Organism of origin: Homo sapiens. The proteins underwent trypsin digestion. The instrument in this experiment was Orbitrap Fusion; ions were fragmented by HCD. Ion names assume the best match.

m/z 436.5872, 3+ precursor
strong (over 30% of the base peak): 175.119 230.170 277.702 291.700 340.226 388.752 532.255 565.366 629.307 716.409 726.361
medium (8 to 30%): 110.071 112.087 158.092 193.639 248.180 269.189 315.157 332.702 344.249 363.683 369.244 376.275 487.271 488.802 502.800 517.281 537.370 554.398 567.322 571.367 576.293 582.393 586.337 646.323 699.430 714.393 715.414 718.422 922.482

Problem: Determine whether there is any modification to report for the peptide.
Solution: Yes (a TMT 6/10/11-plex tag on the N-terminus).

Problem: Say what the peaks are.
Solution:
- 175.12: y1 +R
- 532.26: y4 +PME
- 629.31: y5 +P
- 315.16: y5++
- 726.36: y6 +P
- 363.68: y6++
- 922.48: y8 +PV
- 193.64: b1++ +[TMT6plex]-R
- 582.39: b3 +PV
- 291.70: b3++
- 340.23: b4++ +P
- 388.75: b5++ +P
- 502.80: b7++ +PM
- 567.32: b8++ +E
- 158.09: y1-NH3
- 565.37: b3-NH3
- 554.40: a3
- 112.09: imm. R-NH3
- 230.17: whole tag

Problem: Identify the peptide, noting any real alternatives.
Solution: [TMT6plex]-RPVPPPMER, firm

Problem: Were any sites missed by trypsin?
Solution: No missed cleavages.

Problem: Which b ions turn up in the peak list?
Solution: b1, b3, b4, b5, b7 and b8.